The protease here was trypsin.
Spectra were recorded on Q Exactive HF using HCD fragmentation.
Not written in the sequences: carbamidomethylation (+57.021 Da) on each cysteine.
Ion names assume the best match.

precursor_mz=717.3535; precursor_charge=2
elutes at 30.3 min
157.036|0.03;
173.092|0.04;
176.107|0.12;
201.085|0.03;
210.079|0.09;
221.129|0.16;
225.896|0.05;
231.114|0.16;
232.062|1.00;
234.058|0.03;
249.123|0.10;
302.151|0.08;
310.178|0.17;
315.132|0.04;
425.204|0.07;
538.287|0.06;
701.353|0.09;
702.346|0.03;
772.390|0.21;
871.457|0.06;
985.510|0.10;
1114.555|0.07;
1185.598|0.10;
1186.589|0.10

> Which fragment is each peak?
173.092  TA internal
221.129  a2
231.114  b2-H2O
249.123  b2
302.151  b3-H2O
310.178  y2
315.132  AEN internal
425.204  y3
538.287  y4
701.353  y5
772.390  y6
871.457  y7
985.510  y8
1114.555  y9
1185.598  y10

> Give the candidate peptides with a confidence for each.
- FTAENVAYIDYK, almost certain, 99%

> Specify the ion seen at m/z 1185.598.
m/z 1185.598 is assigned as y10, that is, the last 10 residues (AENVAYIDYK), charge 1+.

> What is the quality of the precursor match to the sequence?
Against the calculated m/z of 717.3510, the error is +3.5 ppm.

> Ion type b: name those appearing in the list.
b2.